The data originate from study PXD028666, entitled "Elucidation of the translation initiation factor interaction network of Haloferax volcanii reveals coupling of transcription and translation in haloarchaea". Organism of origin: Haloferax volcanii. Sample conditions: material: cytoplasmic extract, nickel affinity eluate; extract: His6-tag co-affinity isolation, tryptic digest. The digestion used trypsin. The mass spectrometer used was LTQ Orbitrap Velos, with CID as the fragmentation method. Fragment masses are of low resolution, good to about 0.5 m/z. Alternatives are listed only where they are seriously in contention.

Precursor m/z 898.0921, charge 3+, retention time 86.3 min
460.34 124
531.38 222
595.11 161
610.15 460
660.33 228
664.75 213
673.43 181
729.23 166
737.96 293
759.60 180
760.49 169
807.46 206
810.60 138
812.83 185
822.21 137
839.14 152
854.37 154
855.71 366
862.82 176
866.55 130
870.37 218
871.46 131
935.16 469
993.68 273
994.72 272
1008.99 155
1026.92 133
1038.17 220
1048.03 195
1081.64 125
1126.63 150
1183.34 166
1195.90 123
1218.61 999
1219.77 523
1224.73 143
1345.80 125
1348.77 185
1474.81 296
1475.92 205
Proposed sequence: ADYSKIHDATGWEPQVSFEAGVER
Probability: 90%
Mods: none
Chemical formula: C119H174N32O40
Theoretical neutral mass: 2691.2565 Da
Intensity explained: 47%
Bonds covered: 7 of 23
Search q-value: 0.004
Taxon: Haloferax volcanii
Order not shown by the fragments: A1-W12, P14-Q15, V16-S17, G21-R24
Peaks accounted for:
460.34 → y4
531.38 → y5
660.33 → y6
807.46 → y7
993.68 → y9
1218.61 → y11
610.15 → y11^2
1345.80 → b12
673.43 → b12^2
1474.81 → b13
737.96 → b13^2
1081.64 → b19^2
1219.77 → y11 isotope
1475.92 → b13 isotope